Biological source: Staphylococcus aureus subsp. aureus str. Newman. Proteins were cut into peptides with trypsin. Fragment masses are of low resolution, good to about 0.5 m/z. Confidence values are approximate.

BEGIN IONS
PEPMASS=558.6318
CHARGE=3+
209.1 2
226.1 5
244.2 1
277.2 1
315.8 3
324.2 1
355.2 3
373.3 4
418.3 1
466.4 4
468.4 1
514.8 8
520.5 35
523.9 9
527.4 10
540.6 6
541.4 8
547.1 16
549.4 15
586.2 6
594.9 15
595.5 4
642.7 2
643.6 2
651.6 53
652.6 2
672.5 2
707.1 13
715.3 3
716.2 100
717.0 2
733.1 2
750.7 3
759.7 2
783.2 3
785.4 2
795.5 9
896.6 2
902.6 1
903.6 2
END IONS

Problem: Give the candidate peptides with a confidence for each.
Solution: DKEIQETAEVLSRR, confident

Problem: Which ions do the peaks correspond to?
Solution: 226.1 [b2-H2O+]; 315.8 [y5++]; 355.2 [b3-H2O+]; 373.3 [b3+]; 466.4 [y8++]; 520.5 [y13+++]; 594.9 [y10++]; 651.6 [y11++]; 707.1 [y12-H2O++]; 716.2 [y12++]; 750.7 [b13++]